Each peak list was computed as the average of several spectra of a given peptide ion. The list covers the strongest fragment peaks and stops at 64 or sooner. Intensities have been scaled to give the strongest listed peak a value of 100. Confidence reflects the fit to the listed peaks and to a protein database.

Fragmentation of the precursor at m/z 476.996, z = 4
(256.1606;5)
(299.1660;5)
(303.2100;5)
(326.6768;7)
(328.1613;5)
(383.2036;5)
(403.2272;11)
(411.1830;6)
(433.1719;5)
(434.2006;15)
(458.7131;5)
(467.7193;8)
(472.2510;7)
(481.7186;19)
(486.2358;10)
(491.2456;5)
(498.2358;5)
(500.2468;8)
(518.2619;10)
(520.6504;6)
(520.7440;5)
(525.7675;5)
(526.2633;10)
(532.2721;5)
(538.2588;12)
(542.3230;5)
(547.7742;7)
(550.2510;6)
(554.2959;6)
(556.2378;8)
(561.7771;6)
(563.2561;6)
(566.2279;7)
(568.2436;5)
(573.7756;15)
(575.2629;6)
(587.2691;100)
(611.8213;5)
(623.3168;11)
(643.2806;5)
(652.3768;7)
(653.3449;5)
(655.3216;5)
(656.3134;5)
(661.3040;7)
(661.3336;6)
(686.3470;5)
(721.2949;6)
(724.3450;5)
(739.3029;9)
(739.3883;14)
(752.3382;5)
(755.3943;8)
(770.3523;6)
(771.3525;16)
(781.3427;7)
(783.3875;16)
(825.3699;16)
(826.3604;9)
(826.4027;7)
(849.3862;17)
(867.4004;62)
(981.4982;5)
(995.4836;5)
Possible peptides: {"KQDTGGPVAALPDHSFHK": "good"}
Bonds covered: 7 of 17
Order not shown by the fragments: K1-G6, P7-V8, A10-L11, S15-K18
Identified fragments: int(AAL) (256.1606), y5^2 (328.1613), y7^2 (434.2006), y4-18 (500.2468), y4 (518.2619), y9^2 (526.2633), y10^2 (561.7771), b6 (587.2691), y5 (655.3216), int(PDHSFH) (721.2949), y6-18 (752.3382), a8 (755.3943), y6 (770.3523), b8 (783.3875), y7-18 (849.3862), y7 (867.4004)

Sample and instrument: The sample analysed here came from Zea mays. Note that fragmentation was by CID.